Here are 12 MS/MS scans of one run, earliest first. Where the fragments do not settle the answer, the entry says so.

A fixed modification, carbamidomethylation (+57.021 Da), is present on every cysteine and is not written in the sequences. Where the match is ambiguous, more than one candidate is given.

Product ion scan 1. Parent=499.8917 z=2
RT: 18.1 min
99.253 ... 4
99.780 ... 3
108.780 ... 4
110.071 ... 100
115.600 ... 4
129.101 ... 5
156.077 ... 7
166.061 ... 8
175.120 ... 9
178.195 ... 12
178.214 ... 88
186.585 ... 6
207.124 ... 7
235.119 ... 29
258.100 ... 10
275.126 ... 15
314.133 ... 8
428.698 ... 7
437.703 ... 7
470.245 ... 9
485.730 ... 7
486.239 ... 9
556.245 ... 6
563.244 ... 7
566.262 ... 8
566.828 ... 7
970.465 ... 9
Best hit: no reliable match
Precursor neutral mass: 997.769 Da

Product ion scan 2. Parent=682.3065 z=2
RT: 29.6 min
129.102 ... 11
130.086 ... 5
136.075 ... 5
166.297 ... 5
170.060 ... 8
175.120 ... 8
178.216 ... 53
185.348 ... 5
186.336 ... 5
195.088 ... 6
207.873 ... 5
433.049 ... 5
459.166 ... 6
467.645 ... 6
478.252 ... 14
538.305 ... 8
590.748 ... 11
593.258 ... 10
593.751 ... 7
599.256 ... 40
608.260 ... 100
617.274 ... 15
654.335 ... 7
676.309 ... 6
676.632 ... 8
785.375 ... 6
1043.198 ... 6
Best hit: not identified
Precursor neutral mass: 1362.598 Da

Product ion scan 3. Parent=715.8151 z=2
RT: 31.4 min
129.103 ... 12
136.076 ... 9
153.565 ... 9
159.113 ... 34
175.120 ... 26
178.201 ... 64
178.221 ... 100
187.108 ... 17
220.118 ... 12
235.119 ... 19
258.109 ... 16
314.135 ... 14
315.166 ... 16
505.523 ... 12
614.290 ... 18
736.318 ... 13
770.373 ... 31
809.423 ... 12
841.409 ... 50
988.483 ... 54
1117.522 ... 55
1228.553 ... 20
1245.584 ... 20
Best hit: no peptide assigned
Precursor neutral mass: 1429.616 Da
Several fragments fit a peptide of similar m/z: SVQEFANCHLAR (2+, m/z 716.34): 175.120 y1, 187.108 b2, 315.166 b3, 770.373 y6, 841.409 y7, 988.483 y8, 1117.522 y9, 1245.584 y10

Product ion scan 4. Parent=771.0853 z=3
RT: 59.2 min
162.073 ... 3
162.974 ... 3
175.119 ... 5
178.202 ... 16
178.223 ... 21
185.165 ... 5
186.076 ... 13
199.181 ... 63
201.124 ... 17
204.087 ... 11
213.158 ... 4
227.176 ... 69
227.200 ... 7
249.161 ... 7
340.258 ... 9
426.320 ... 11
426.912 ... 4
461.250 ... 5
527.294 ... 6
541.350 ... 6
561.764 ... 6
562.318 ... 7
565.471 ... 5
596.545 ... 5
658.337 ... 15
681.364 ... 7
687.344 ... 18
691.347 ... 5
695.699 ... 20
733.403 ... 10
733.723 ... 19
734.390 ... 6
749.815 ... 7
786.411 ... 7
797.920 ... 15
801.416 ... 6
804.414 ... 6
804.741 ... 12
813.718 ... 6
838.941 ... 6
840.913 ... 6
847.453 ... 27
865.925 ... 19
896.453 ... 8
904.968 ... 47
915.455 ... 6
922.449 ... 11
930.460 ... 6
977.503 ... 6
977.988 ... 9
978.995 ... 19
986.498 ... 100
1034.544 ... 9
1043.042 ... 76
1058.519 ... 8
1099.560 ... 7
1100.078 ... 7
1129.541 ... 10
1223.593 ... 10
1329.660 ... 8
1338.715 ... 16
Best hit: unassigned
Precursor neutral mass: 2310.234 Da

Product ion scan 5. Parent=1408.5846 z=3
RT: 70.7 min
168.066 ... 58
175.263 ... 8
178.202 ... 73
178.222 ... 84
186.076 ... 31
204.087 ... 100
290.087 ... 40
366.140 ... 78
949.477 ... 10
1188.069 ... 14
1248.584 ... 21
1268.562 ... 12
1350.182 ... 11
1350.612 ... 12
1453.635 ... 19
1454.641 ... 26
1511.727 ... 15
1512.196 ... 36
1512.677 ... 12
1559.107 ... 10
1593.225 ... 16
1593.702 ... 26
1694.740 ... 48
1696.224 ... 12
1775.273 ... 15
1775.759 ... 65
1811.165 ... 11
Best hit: no reliable match
Precursor neutral mass: 4222.732 Da

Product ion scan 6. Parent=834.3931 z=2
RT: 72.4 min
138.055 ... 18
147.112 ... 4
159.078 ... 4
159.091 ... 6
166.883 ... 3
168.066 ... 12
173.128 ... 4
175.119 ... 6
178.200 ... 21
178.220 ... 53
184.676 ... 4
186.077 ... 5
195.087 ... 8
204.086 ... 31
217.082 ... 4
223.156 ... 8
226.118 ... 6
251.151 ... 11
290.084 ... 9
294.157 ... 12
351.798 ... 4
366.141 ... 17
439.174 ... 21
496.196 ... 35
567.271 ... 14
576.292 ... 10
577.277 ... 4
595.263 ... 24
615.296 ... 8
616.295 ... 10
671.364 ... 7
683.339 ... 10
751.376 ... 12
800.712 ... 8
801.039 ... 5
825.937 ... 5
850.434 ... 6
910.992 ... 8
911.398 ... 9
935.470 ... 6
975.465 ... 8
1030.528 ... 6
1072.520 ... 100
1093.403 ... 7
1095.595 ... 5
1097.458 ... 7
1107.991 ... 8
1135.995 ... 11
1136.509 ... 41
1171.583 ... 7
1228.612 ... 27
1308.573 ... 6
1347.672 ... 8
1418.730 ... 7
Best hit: unidentified
Precursor neutral mass: 1666.772 Da

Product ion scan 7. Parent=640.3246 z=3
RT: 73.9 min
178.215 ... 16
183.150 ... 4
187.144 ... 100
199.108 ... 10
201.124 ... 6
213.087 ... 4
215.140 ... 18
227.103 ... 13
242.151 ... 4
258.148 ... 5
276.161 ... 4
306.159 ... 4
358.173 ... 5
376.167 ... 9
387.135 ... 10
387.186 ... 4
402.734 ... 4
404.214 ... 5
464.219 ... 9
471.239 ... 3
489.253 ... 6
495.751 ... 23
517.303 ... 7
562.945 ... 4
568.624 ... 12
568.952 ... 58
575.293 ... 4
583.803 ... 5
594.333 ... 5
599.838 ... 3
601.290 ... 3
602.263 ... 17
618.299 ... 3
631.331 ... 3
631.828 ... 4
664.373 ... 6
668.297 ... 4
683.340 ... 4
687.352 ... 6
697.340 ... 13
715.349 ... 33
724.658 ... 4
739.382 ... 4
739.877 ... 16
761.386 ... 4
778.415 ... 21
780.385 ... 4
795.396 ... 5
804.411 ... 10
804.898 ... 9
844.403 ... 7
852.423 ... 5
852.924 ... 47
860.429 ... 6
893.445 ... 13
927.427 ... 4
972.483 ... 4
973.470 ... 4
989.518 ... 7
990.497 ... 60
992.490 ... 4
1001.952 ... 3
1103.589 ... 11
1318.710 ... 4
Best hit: unidentified
Precursor neutral mass: 1917.952 Da

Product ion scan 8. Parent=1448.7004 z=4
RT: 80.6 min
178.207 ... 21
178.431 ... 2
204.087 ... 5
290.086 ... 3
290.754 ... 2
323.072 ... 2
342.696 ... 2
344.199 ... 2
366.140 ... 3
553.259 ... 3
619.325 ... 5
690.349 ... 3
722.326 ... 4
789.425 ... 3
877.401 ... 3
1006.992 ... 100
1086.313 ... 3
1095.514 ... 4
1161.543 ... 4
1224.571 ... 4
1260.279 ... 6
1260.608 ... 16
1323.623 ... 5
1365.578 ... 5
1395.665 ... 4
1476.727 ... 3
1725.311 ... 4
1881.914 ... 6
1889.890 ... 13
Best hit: none found
Precursor neutral mass: 5790.772 Da

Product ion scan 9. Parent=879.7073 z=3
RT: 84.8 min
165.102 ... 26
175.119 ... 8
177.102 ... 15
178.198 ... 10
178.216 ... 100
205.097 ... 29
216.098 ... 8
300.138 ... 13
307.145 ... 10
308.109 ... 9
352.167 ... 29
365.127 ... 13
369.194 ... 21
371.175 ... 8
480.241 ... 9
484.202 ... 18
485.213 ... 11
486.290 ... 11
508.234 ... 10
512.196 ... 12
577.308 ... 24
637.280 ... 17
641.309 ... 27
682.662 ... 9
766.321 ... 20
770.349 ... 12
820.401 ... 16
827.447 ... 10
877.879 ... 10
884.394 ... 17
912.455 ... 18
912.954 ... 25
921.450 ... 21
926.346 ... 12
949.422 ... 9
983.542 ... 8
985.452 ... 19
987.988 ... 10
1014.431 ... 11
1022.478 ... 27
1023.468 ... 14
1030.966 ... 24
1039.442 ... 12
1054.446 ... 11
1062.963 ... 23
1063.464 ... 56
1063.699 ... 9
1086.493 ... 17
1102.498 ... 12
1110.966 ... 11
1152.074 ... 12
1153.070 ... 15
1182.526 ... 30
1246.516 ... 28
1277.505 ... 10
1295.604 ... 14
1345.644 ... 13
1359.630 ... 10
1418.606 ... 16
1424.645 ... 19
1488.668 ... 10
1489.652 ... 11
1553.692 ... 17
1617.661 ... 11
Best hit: no confident match
Precursor neutral mass: 2636.100 Da
Several fragments fit a peptide of similar m/z: FGFCPMAAHEEICTTNEGVM[+15.9949]YR (3+, m/z 879.37): 175.119 y1, 205.097 b2, 352.167 b3, 512.196 b4, 641.309 y5, 770.349 y6, 884.394 y7, 1086.493 y9, 1246.516 y10, 1277.505 b11

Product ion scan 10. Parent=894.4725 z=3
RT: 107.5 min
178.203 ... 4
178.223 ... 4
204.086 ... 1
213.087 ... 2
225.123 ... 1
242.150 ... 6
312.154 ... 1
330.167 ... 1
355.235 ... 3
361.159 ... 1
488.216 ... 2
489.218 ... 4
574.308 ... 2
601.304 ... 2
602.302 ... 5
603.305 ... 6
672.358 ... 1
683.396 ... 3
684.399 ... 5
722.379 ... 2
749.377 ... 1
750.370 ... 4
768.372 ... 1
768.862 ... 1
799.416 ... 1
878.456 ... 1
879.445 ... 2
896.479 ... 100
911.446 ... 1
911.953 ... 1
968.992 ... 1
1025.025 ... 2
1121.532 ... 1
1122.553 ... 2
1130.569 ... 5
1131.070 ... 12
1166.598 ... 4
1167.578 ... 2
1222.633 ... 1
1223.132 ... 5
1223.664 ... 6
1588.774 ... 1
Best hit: unassigned
Precursor neutral mass: 2680.396 Da

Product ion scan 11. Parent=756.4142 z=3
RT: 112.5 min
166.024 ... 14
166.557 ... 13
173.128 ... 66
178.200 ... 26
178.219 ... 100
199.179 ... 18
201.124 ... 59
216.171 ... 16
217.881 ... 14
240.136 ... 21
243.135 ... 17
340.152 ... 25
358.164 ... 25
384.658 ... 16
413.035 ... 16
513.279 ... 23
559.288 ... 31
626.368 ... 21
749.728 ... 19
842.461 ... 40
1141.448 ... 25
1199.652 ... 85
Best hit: EVELIVQEKPFTVEISPGPR - fairly high
Precursor error: -0.1 ppm; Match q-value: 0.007; Precursor neutral mass: 2266.221 Da; Order taken from the database: E1-E3, V6-K9, P10-E14, S16-R20
Peak annotations: 201.124 a2, 243.135 internal EL, 340.152 b3-H2O, 358.164 b3, 513.279 y5, 626.368 y6, 842.461 y15²⁺, 1199.652 y11

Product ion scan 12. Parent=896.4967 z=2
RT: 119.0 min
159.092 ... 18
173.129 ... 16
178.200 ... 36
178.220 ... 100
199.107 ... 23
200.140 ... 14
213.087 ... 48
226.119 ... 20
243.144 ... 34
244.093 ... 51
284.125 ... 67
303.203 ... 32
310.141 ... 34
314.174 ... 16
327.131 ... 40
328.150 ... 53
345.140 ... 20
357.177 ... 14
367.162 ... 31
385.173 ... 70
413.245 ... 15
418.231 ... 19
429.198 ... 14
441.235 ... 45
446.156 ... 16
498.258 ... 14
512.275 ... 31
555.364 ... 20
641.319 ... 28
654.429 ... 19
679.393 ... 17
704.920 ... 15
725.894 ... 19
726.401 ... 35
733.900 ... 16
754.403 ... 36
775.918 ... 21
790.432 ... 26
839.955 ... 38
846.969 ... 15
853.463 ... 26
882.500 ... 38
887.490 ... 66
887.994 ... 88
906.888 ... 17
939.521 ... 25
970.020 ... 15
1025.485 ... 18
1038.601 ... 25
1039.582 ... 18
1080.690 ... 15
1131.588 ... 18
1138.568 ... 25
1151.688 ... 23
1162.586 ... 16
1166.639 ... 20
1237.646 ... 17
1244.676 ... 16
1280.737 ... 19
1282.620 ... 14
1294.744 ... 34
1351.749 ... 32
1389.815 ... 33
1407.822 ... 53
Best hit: unidentified
Precursor neutral mass: 1790.979 Da

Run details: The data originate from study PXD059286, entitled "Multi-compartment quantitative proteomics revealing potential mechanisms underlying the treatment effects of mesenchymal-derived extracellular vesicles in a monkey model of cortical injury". Species sampled: Macaca mulatta. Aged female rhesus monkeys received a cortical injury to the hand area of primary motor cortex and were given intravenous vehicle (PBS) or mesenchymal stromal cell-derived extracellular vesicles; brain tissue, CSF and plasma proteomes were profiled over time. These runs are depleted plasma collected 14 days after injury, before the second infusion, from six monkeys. High Select depletion of abundant plasma proteins, detergent-cocktail extraction, precipitation and on-pellet trypsin digestion (SEPOD); nano-LC on 65 cm CSH C18 column, 180 min gradient, Orbitrap Fusion Lumos DDA, 240k MS1, HCD MS2 in Orbitrap. Enzyme used for proteolysis: trypsin. Fragmentation: HCD; instrument: Orbitrap Fusion Lumos.